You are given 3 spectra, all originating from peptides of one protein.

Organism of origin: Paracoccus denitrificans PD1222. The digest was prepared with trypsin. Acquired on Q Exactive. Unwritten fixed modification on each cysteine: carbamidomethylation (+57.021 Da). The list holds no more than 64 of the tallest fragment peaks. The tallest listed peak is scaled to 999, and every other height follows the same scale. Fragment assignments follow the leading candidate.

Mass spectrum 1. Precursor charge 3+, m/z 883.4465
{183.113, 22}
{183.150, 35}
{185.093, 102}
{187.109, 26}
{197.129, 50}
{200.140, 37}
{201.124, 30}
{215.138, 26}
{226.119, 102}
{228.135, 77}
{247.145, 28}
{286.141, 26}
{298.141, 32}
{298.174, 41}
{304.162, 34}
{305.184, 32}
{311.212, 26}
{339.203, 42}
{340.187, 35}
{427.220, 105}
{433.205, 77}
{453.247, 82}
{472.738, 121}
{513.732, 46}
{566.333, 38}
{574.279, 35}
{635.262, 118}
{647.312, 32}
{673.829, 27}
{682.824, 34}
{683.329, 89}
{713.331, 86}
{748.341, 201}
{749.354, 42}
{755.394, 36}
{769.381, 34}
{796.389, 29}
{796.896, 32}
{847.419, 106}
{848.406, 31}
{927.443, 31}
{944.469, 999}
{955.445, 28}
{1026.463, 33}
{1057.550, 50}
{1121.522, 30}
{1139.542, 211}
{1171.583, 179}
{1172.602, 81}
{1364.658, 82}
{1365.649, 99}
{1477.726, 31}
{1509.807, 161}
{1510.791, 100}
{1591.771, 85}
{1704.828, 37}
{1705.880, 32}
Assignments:
  183.113 internal-LS-H2O
  185.093 b2
  197.129 internal-PV
  200.140 internal-IN-CO
  201.124 internal-LS
  226.119 internal-PGA
  228.135 internal-IN
  298.174 b3
  304.162 y2
  339.203 internal-LPGA
  340.187 internal-PLE
  427.220 b4
  433.205 y3
  453.247 internal-PGAIN
  472.738 y8++
  513.732 b9++
  566.333 internal-PGAINL
  574.279 b5
  635.262 y5
  647.312 b12++
  673.829 b13-H2O++
  682.824 b13++
  748.341 y6
  755.394 y14++
  796.389 b15++
  796.896 b15++ 13C
  847.419 y7
  927.443 y8-NH3
  944.469 y8
  1026.463 b9
  1057.550 y9
  1121.522 b10-H2O
  1139.542 b10
  1171.583 y10
  1364.658 b13
  1477.726 b14
  1509.807 y14
  1591.771 b15
  1704.828 b16
Candidate peptides:
* SPLEFAEDHLPGAINLPVLSDEER [firm, 99%]

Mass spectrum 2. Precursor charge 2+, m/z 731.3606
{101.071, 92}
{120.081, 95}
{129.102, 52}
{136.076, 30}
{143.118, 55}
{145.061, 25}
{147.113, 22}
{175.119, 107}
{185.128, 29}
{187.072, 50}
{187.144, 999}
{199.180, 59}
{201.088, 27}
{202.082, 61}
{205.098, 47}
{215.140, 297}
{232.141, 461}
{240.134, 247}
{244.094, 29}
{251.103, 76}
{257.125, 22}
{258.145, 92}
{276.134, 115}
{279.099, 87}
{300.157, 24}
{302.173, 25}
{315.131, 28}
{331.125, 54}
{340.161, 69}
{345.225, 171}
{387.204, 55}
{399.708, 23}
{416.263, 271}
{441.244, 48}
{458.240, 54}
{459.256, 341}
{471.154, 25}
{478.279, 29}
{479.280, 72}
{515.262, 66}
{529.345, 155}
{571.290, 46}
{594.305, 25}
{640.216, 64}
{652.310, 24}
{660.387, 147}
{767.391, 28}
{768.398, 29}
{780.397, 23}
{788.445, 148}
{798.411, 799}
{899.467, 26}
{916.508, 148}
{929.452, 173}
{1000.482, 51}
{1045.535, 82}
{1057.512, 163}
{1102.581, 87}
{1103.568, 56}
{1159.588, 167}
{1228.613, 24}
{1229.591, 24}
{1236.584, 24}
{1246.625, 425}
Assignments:
  101.071 imm(Q)
  120.081 imm(F)
  129.102 y1-H2O
  145.061 b2
  147.113 y1
  240.134 b3-H2O
  258.145 b3
  276.134 internal-FGA
  340.161 internal-PGGQ
  387.204 b4-H2O
  399.708 y8++
  441.244 y4-H2O
  459.256 y4
  515.262 b6-H2O
  780.397 y8-H2O
  798.411 y8
  929.452 y9
  1000.482 y10
  1057.512 y11
Candidate peptides:
* GSLFGAMPGGQPSQK [firm, 99%]

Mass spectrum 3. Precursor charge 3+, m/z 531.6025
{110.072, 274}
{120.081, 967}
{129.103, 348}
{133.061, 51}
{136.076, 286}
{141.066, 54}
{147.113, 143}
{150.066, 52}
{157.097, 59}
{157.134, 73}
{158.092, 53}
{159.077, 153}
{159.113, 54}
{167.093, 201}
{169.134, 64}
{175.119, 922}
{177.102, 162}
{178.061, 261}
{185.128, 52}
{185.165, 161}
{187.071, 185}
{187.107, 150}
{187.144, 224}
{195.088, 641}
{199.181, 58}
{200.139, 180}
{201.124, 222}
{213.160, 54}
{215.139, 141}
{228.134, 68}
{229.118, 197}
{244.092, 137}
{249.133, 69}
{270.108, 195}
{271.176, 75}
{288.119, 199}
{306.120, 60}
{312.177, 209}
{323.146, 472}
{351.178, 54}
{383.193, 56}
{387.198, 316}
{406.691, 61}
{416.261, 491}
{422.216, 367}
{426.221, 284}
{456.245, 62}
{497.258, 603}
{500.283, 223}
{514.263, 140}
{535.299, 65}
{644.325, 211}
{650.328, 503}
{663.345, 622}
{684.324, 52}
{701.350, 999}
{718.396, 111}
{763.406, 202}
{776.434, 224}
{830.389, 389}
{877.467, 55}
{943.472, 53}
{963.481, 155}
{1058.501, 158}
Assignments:
  110.072 imm(H)
  120.081 imm(F)
  158.092 y1-NH3
  167.093 a2
  175.119 y1
  185.165 internal-VI-CO
  195.088 b2
  200.139 internal-QV-CO
  201.124 internal-ID-CO
  213.160 internal-VI
  228.134 internal-QV
  229.118 internal-ID
  249.133 y4++
  306.120 b3-NH3
  312.177 y2
  323.146 b3
  351.178 y6++
  406.691 y7-H2O++
  422.216 b4
  426.221 y3
  456.245 internal-QVID
  497.258 y4
  535.299 b5
  644.325 y5
  650.328 b6
  684.324 y6-NH3
  701.350 y6
  763.406 b7
  830.389 y7
  943.472 y8
  1058.501 y9
Candidate peptides:
* GHQVIDLEGFANHR [firm, 99%]
Apparently also in the isolation window: DATLYIPDR [z=2] - b2 187.071, b3 288.119, y3 387.198, y4 500.283, y5 663.345, y6 776.434

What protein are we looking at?
Rhodanese domain protein (Pden_0523, A1AZE1).

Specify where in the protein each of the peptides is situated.
SPLEFAEDHLPGAINLPVLSDEER (24-47), GHQVIDLEGFANHR (164-177), GSLFGAMPGGQPSQK (178-192).

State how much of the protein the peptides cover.
53/365 residues (15%).